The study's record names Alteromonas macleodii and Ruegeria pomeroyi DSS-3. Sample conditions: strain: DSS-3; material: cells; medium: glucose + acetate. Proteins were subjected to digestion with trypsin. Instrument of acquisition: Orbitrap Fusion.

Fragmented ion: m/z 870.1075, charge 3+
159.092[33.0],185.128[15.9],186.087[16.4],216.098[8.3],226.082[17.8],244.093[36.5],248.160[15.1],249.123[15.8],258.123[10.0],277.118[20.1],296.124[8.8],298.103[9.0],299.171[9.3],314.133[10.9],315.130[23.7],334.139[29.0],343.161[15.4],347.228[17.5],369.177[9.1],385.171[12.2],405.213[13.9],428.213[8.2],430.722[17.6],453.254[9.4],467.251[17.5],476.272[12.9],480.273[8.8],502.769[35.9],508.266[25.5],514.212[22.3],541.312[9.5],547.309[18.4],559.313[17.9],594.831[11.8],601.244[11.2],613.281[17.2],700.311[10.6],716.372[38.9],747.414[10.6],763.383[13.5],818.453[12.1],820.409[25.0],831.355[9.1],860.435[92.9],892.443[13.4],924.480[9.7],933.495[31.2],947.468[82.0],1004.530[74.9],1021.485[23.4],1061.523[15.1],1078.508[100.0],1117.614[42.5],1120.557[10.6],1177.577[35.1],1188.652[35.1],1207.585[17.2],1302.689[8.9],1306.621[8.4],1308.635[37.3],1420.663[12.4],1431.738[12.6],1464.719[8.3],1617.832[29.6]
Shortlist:
- WAIHPSQIALANEVMSPSEAEVTK (99%)
Molecular formula: C115H182N30O37S
Error: +0.1 ppm
Bond coverage: 17 of 23
Protein's organism: Ruegeria pomeroyi
Precursor neutral mass: 2607.301 Da
Residues whose order the peaks leave open: W1-A2, I3-H4, P5-Q7, S18-E19, T23-K24
Annotated peaks:
159.092[33.0] [imm(W)],185.128[15.9] [internal-AI],186.087[16.4] [internal-AN],216.098[8.3] [internal-SQ],226.082[17.8] [internal-NE-H2O],244.093[36.5] [internal-NE],248.160[15.1] [y2],249.123[15.8] [?],258.123[10.0] [b2],277.118[20.1] [?],296.124[8.8] [internal-PSE-H2O],298.103[9.0] [?],299.171[9.3] [internal-LAN],314.133[10.9] [internal-PSE],315.130[23.7] [internal-ANE],334.139[29.0] [?],343.161[15.4] [internal-NEV],347.228[17.5] [y3],369.177[9.1] [?],385.171[12.2] [internal-PSEA],405.213[13.9] [?],428.213[8.2] [internal-LANE],430.722[17.6] [y8++],453.254[9.4] [?],467.251[17.5] [b8++],476.272[12.9] [y4],480.273[8.8] [a4],502.769[35.9] [b9++],508.266[25.5] [b4],514.212[22.3] [internal-PSEAE],541.312[9.5] [?],547.309[18.4] [y5],559.313[17.9] [b10++],594.831[11.8] [b11++],601.244[11.2] [?],613.281[17.2] [internal-PSEAEV],700.311[10.6] [?],716.372[38.9] [b13++],747.414[10.6] [?],763.383[13.5] [y7],818.453[12.1] [?],820.409[25.0] [b7],831.355[9.1] [?],860.435[92.9] [y8],892.443[13.4] [?],924.480[9.7] [?],933.495[31.2] [b8],947.468[82.0] [y9],1004.530[74.9] [b9],1021.485[23.4] [?],1061.523[15.1] [?],1078.508[100.0] [y10],1117.614[42.5] [b10],1120.557[10.6] [?],1177.577[35.1] [y11],1188.652[35.1] [b11],1207.585[17.2] [?],1302.689[8.9] [b12],1306.621[8.4] [y12],1308.635[37.3] [?],1420.663[12.4] [y13],1431.738[12.6] [b13],1464.719[8.3] [?],1617.832[29.6] [?]